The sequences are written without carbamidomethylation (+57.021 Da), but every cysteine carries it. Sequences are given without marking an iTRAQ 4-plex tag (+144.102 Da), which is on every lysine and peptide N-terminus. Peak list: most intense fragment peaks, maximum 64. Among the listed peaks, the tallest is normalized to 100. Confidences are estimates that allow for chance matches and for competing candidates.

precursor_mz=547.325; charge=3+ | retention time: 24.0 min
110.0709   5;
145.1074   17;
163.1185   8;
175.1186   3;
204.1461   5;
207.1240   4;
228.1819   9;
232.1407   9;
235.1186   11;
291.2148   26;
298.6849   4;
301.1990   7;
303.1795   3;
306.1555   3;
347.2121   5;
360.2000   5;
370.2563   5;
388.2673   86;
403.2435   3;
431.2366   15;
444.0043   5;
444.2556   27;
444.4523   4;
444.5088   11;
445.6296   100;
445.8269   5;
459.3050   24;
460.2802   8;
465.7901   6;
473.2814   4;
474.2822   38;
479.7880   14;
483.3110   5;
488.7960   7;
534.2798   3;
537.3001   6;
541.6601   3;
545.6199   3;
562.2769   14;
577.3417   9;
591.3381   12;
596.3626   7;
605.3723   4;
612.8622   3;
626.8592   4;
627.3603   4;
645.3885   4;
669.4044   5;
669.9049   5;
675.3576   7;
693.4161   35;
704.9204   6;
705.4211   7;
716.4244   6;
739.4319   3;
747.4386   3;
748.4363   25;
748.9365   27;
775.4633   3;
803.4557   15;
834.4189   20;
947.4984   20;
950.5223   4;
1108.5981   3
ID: SAGAMLKPHAPK, 0.99
Mods: only the fixed ones
Matched intensity: 48%
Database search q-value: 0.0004
Protein: Proteasome adapter and scaffold protein ECM29 (ECPAS, Q5VYK3)
Residues: 1284-1295
Organism: Homo sapiens
Measured neutral mass: 1638.953 Da
Fragment matches: {"291.2148": "y1", "388.2673": "y2", "459.3050": "y3", "596.3626": "y4", "298.6849": "y4++", "693.4161": "y5", "347.2121": "y5++", "483.3110": "y6++", "605.3723": "y8++", "669.4044": "y10++", "704.9204": "y11++", "232.1407": "b1", "303.1795": "b2", "360.2000": "b3", "431.2366": "b4", "562.2769": "b5", "675.3576": "b6", "474.2822": "b7++", "591.3381": "b9++", "626.8592": "b10++", "370.2563": "y2-H2O", "204.1461": "a1", "403.2435": "a4", "534.2798": "a5", "207.1240": "int. PH-CO", "235.1186": "int. PH", "306.1555": "int. PHA", "110.0709": "immonium H", "627.3603": "b10++ iso1", "669.9049": "y10++ iso1", "705.4211": "y11++ iso1"}

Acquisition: Sample: Homo sapiens. Sample details: strain: HCT116; material: cells; health: colorectal cancer; itraq mix: metastatic clone (116, 117) vs non-metastatic parent clone (114, 115). Protease used: trypsin. Analysis was carried out on LTQ Orbitrap Velos.